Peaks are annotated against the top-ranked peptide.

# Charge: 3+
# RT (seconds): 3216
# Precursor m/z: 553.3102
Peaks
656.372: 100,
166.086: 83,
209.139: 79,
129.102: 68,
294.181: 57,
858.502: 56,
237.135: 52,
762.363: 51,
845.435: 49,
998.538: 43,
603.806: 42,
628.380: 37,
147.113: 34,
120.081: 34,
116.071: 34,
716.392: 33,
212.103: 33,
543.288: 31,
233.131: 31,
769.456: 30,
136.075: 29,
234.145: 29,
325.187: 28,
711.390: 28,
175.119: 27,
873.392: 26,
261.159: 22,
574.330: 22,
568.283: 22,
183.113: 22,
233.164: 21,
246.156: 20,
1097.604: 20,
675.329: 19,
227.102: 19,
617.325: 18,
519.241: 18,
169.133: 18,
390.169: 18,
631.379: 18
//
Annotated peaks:
m/z 175.119: y1 +R
m/z 574.330: y5
m/z 711.390: y6 +H
m/z 998.538: y9 +SSI
m/z 1097.604: y10 +V
m/z 237.135: b2 +HV
m/z 209.139: a2
Proposed peptide: HVPNLVSSIHTIGQR - 90%
Modifications: none; Precursor mass error: +1.7 ppm; Intensity explained: 19%; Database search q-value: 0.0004; Protein's organism: Dicentrarchus labrax; Residues the ladder does not order: H1-V2, P3-L5, S7-I9, T11-Q14
Likely interfering peptide: ARVESLIQSGVDEGAK/3 at m/z 553.63, with y1 147.113, y5 519.241, b5 543.288, b6 656.372, y7 675.329, y8 762.363, b7 769.456

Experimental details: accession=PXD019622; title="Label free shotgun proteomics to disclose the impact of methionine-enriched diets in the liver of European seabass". Species sampled: Dicentrarchus labrax. Conditions of this sample: material: liver; time: 85 days of feeding. Peptides were generated by digestion with trypsin. The mass spectrometer was Q Exactive.